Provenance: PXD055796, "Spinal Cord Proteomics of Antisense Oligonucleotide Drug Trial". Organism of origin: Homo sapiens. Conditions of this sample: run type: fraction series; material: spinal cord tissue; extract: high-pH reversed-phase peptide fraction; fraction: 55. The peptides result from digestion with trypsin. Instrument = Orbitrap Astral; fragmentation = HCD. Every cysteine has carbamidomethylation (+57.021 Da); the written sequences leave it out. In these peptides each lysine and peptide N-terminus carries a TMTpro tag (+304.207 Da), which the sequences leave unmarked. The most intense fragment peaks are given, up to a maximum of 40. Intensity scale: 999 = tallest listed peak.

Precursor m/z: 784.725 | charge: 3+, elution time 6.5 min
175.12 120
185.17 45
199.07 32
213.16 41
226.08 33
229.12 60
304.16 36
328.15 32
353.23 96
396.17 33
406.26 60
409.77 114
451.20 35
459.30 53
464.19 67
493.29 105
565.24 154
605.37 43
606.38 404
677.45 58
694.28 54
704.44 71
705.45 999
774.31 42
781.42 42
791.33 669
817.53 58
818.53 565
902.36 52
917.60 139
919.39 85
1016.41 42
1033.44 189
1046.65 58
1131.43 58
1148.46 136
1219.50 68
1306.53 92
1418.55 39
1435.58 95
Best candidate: TSLVIVESADNQPETCER
Confidence in the match: confident
Molecular formula: C91[13C]7H163N25[15N]2O37S | Intensity explained: 90% | Bonds covered: 17 of 17 | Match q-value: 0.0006 | Taxon: Homo sapiens | Neutral mass: 2351.153 Da | Residues whose order the peaks leave open: none
Annotation:
* 705.45 = b4
* 791.33 = y6
* 818.53 = b5
* 606.38 = b3
* 1033.44 = y8
* 565.24 = y4
* 917.60 = b6
* 1148.46 = y9
* 175.12 = y1
* 493.29 = b2
* 1435.58 = y12
* 1306.53 = y11
* 919.39 = y7
* 1219.50 = y10
* 464.19 = y3
* 229.12 = int(VE)
* 406.26 = b1
* 1131.43 = y9-NH3
* 677.45 = a4
* 1046.65 = b7
* 694.28 = y5
* 902.36 = y7-NH3
* 185.17 = int(LV-CO)
* 1016.41 = y8-NH3
* 774.31 = y6-NH3
* 213.16 = int(LV)
* 1418.55 = y12-NH3
* 304.16 = y2
* 451.20 = y7-H2O^2
* 396.17 = y6^2
* 328.15 = int(PET)